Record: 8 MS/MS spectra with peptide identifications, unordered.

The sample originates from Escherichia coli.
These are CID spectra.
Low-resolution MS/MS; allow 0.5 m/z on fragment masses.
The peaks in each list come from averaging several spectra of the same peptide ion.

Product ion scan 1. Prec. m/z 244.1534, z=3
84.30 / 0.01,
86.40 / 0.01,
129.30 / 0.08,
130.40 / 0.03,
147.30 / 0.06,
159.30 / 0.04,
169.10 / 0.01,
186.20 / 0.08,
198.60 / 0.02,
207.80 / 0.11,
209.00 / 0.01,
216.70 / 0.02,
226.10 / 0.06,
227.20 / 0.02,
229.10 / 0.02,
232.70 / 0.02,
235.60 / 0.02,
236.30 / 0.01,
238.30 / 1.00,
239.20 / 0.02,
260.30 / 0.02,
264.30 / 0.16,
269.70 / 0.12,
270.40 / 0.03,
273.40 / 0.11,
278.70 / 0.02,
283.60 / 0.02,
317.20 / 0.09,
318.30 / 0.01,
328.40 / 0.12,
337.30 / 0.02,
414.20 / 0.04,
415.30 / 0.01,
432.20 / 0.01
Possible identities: {"GKIDGLK": 0.99}
Modified residues: none | Matched intensity: 75% | From protein: Fatty acid oxidation complex subunit alpha (fadB, P21177) | Protein's organism: Escherichia coli | Residues the ladder does not order: G1-K2, G5-L6
Ion assignments:
| m/z | ion |
|---|---|
| 147.30 | y1 |
| 159.30 | y3++ |
| 186.20 | b2 |
| 207.80 | b4++ or y4-H2O++ |
| 216.70 | y4++ |
| 238.30 | prec-H2O+++ |
| 264.30 | y5-H2O++ |
| 273.40 | y5++ |
| 317.20 | y3 |
| 328.40 | y6-H2O++ |
| 414.20 | b4 |
| 415.30 | b4 iso1 |

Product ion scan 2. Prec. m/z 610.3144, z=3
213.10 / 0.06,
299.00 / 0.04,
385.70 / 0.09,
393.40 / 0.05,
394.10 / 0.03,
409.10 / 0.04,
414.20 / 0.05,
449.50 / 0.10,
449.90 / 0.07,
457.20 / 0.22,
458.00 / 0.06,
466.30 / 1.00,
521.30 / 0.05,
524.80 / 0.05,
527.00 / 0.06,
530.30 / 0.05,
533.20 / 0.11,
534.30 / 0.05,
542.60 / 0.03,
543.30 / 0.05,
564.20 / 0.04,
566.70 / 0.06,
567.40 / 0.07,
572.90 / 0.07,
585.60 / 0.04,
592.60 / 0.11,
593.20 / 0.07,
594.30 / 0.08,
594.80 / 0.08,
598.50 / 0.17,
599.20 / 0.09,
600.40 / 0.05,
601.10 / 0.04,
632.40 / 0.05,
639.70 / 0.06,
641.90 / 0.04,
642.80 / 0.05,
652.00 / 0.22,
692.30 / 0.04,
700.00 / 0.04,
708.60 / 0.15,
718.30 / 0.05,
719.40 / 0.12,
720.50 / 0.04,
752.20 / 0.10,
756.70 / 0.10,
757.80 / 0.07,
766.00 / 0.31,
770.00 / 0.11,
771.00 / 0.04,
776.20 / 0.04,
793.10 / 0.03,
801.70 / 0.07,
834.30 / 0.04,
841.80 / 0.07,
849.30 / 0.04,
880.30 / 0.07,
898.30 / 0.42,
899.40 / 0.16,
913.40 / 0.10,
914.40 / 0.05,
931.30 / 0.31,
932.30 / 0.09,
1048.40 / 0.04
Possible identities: {"[Acetyl]-ANADLDKQPDSVSSVLK": 0.99}
Modified residues: acetylation on the N-terminus | Matched intensity: 68% | From protein: HTH-type transcriptional regulator KdgR (kdgR, P76268) | Protein's organism: Escherichia coli | Residues the ladder does not order: A1-A3, S14-L16
Ion assignments:
| m/z | ion |
|---|---|
| 299.00 | b3 |
| 385.70 | b7++ |
| 414.20 | b4 |
| 449.50 | b8++ |
| 457.20 | y9-H2O++ |
| 466.30 | y9++ |
| 527.00 | b5 |
| 530.30 | y10++ |
| 533.20 | y5 |
| 534.30 | y5 iso1 |
| 594.30 | y11++ |
| 599.20 | b11++ |
| 632.40 | y6 |
| 652.00 | y12++ |
| 692.30 | b13++ |
| 708.60 | y13++ |
| 719.40 | y7 |
| 720.50 | y7 iso1 |
| 752.20 | b7-H2O |
| 756.70 | y14-H2O++ |
| 766.00 | y14++ |
| 834.30 | y8 |
| 841.80 | b16++ |
| 898.30 | b8 |
| 899.40 | b8 iso1 |
| 913.40 | y9-H2O |
| 914.40 | y9-H2O iso1 |
| 931.30 | y9 |
| 932.30 | y9 iso1 |

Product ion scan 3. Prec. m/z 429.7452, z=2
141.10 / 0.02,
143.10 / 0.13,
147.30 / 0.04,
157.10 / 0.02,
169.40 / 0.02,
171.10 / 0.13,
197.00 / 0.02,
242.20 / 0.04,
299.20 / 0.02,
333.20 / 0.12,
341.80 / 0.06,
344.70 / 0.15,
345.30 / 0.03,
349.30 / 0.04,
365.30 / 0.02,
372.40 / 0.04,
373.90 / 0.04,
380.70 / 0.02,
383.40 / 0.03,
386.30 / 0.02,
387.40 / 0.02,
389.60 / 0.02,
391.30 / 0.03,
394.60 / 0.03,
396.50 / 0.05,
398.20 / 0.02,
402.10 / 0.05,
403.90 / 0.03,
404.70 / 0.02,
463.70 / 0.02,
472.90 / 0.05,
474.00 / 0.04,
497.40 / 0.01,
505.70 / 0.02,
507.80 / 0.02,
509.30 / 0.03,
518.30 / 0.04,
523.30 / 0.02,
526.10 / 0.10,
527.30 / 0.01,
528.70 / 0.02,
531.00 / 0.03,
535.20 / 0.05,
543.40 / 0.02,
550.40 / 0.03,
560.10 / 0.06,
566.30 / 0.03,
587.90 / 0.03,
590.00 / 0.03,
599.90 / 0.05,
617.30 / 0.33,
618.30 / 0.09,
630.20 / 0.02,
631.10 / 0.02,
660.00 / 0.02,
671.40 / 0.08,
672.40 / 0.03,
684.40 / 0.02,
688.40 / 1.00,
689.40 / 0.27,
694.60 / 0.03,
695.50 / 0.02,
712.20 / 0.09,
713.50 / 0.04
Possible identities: {"GLAGQVWK": 0.98}
Modified residues: none | Matched intensity: 66% | From protein: Putative permease PerM (perM, P0AFI9) | Protein's organism: Escherichia coli | Residues the ladder does not order: G1-L2, Q5-V6
Ion assignments:
| m/z | ion |
|---|---|
| 143.10 | a2 |
| 147.30 | y1 |
| 171.10 | b2 |
| 242.20 | b3 |
| 299.20 | b4 |
| 333.20 | y2 |
| 344.70 | y6++ |
| 509.30 | b6-NH3 |
| 526.10 | b6 |
| 617.30 | y5 |
| 618.30 | y5 iso1 |
| 671.40 | y6-NH3 |
| 672.40 | y6-NH3 iso1 |
| 688.40 | y6 |
| 689.40 | y6 iso1 |
| 712.20 | b7 |

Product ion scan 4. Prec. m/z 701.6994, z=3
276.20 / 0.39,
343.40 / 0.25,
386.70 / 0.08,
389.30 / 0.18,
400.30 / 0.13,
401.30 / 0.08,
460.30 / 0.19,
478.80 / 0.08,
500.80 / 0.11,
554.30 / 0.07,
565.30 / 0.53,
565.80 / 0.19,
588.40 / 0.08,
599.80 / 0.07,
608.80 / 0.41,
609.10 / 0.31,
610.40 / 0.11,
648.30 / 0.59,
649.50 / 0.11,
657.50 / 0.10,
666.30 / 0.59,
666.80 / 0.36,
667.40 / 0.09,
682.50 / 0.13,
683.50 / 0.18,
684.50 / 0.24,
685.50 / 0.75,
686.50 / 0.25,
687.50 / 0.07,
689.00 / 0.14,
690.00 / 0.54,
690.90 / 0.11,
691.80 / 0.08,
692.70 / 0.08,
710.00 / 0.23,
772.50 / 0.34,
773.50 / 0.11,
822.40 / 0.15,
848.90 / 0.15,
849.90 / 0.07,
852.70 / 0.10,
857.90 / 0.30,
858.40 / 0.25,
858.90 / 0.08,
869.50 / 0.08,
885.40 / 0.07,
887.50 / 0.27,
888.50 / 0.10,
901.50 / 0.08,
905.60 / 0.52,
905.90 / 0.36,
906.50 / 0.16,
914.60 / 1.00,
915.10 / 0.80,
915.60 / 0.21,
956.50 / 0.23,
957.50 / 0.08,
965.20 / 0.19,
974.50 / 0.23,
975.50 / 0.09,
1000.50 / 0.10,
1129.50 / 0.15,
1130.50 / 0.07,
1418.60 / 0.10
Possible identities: {"GARVAMIFQEPMTALNPTR": 0.90}
Modified residues: none | Matched intensity: 33% | From protein: Probable D,D-dipeptide transport ATP-binding protein DdpD (ddpD, P77268) | Protein's organism: Escherichia coli | Residues the ladder does not order: G1-Q9, P11-M12, T13-P17
Ion assignments:
| m/z | ion |
|---|---|
| 276.20 | y2 |
| 386.70 | y7++ |
| 478.80 | b9-H2O++ |
| 500.80 | y9++ |
| 565.30 | y10++ |
| 657.50 | b12-H2O++ |
| 666.30 | b12++ |
| 772.50 | y7 |
| 773.50 | y7 iso1 |
| 885.40 | y8-H2O |
| 905.60 | b17-H2O++ |
| 914.60 | b17++ |
| 965.20 | b18++ |
| 974.50 | b9 |
| 975.50 | b9 iso1 |
| 1000.50 | y9 |
| 1129.50 | y10 |
| 1130.50 | y10 iso1 |

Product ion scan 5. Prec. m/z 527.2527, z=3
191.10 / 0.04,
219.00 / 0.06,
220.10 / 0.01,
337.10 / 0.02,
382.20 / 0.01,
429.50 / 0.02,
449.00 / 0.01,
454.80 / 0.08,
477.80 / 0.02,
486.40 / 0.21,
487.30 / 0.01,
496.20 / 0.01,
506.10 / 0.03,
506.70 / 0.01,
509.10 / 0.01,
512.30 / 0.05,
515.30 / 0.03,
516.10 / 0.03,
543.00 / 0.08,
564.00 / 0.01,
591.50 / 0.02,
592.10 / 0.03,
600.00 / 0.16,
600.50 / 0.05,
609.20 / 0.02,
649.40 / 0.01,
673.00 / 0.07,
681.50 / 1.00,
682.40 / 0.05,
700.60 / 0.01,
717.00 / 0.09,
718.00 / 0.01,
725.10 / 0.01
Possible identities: {"FAYNINNNGHM[Oxidation]LR": 0.99}
Modified residues: oxidation on M11 | Matched intensity: 75% | From protein: Maltoporin (lamB, P02943) | Protein's organism: Escherichia coli | Residues the ladder does not order: N6-R13
Ion assignments:
| m/z | ion |
|---|---|
| 191.10 | a2 |
| 219.00 | b2 |
| 454.80 | y11+++ |
| 486.40 | y8++ |
| 543.00 | y9++ |
| 600.00 | y10++ |
| 681.50 | y11++ |
| 717.00 | y12++ |

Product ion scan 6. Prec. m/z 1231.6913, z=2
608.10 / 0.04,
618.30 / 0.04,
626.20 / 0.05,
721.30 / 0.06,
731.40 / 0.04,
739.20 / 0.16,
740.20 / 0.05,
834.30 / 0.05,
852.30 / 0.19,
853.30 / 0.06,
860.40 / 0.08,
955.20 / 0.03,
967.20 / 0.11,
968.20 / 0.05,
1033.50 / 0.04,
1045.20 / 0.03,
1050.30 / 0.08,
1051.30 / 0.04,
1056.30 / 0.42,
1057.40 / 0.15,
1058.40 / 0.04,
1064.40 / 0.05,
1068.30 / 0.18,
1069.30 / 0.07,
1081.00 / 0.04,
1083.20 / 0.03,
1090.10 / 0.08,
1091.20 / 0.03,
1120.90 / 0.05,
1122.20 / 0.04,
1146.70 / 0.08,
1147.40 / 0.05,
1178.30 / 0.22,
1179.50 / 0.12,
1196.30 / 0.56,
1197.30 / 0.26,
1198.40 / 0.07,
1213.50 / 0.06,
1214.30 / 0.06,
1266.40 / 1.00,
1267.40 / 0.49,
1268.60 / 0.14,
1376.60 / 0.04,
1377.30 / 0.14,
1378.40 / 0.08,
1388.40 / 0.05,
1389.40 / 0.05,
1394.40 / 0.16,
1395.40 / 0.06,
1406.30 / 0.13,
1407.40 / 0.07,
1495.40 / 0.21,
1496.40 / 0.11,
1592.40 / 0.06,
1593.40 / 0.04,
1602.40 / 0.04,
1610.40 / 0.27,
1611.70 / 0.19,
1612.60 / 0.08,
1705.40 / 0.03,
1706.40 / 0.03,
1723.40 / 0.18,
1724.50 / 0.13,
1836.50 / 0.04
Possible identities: {"AVLLGGDILDTQPLPVELAETLGK": 0.99}
Modified residues: none | Matched intensity: 77% | From protein: D-2-hydroxyglutarate dehydrogenase (ydiJ, P77748) | Protein's organism: Escherichia coli | Residues the ladder does not order: A1-V2, G5-D7, P13-L14, P15-V16, E17-K24
Ion assignments:
| m/z | ion |
|---|---|
| 608.10 | b7-H2O |
| 626.20 | b7 |
| 721.30 | b8-H2O |
| 739.20 | b8 |
| 740.20 | b8 iso1 |
| 834.30 | b9-H2O |
| 852.30 | b9 |
| 853.30 | b9 iso1 |
| 860.40 | y8 |
| 967.20 | b10 |
| 968.20 | b10 iso1 |
| 1033.50 | y20++ |
| 1050.30 | b11-H2O |
| 1051.30 | b11-H2O iso1 |
| 1056.30 | y10 |
| 1057.40 | y10 iso1 |
| 1068.30 | b11 |
| 1069.30 | b11 iso1 |
| 1090.10 | y21++ |
| 1146.70 | y22++ |
| 1178.30 | b12-H2O |
| 1179.50 | b12-H2O iso1 |
| 1196.30 | b12 |
| 1197.30 | b12 iso1 |
| 1266.40 | y12 |
| 1267.40 | y12 iso1 |
| 1376.60 | y13-H2O |
| 1388.40 | b14-H2O |
| 1394.40 | y13 |
| 1395.40 | y13 iso1 |
| 1406.30 | b14 |
| 1407.40 | b14 iso1 |
| 1495.40 | y14 |
| 1496.40 | y14 iso1 |
| 1592.40 | y15-H2O |
| 1593.40 | y15-H2O iso1 |
| 1610.40 | y15 |

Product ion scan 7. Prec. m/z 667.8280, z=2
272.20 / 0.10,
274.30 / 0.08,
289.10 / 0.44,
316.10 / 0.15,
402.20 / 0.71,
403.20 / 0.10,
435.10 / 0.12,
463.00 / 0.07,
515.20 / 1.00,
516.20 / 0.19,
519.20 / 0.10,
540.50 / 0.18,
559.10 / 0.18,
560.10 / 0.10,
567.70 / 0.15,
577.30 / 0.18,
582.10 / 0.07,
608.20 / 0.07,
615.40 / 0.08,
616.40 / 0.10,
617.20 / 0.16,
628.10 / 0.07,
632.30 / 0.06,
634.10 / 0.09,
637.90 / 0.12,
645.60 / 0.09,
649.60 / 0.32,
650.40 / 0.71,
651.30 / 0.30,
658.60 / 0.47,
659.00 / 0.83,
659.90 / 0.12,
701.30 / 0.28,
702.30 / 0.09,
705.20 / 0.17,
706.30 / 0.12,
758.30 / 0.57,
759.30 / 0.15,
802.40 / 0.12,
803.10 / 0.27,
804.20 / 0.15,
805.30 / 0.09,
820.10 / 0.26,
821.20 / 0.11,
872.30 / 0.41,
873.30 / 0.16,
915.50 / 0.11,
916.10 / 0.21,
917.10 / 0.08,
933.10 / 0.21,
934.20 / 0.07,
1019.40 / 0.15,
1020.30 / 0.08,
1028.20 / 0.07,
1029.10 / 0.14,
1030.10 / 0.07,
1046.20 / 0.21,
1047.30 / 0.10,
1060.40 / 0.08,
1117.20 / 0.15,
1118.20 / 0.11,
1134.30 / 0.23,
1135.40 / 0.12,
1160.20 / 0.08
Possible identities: {"AEDFNGWLLNR": 0.99}
Modified residues: none | Matched intensity: 61% | From protein: Probable 4-deoxy-4-formamido-L-arabinose-phosphoundecaprenol deformylase ArnD (arnD, P76472) | Protein's organism: Escherichia coli | Residues the ladder does not order: N10-R11
Ion assignments:
| m/z | ion |
|---|---|
| 289.10 | y2 |
| 316.10 | b3 |
| 402.20 | y3 |
| 403.20 | y3 iso1 |
| 435.10 | a4 |
| 463.00 | b4 |
| 515.20 | y4 |
| 516.20 | y4 iso1 |
| 559.10 | b5-H2O |
| 567.70 | y9++ |
| 632.30 | y10++ |
| 634.10 | b6 |
| 659.00 | prec-H2O++ |
| 701.30 | y5 |
| 702.30 | y5 iso1 |
| 758.30 | y6 |
| 759.30 | y6 iso1 |
| 803.10 | b7-NH3 |
| 804.20 | b7-NH3 iso1 |
| 820.10 | b7 |
| 821.20 | b7 iso1 |
| 872.30 | y7 |
| 873.30 | y7 iso1 |
| 933.10 | b8 |
| 934.20 | b8 iso1 |
| 1019.40 | y8 |
| 1020.30 | y8 iso1 |
| 1028.20 | b9-H2O |
| 1046.20 | b9 |
| 1047.30 | b9 iso1 |
| 1134.30 | y9 |
| 1135.40 | y9 iso1 |

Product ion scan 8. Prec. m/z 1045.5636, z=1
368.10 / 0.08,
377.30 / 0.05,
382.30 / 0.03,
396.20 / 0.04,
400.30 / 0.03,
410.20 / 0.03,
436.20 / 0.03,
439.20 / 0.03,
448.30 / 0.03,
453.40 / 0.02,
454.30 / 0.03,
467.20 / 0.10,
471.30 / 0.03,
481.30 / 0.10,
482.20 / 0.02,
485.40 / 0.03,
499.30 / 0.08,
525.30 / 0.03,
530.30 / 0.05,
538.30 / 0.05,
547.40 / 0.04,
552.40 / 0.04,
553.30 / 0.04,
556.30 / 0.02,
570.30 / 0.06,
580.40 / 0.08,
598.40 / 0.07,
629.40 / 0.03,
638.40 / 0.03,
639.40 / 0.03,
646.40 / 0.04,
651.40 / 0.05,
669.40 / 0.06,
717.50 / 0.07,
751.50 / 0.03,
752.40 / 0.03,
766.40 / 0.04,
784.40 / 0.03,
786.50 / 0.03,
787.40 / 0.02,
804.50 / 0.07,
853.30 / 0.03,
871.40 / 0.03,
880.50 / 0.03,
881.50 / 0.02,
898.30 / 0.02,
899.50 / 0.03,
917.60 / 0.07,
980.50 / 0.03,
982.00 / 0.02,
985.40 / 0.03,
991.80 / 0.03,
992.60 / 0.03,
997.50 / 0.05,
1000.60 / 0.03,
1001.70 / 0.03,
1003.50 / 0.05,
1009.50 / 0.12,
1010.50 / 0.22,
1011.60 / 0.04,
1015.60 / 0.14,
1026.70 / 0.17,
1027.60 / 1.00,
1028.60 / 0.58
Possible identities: {"GALSAVVADSR": 0.99}
Modified residues: none | Matched intensity: 26% | From protein: Large ribosomal subunit protein uL10 (rplJ, P0A7J3) | Protein's organism: Escherichia coli | Residues the ladder does not order: G1-V6, V7-R11
Ion assignments:
| m/z | ion |
|---|---|
| 481.30 | b6-H2O |
| 482.20 | b6-H2O iso1 |
| 499.30 | b6 |
| 1027.60 | prec-H2O |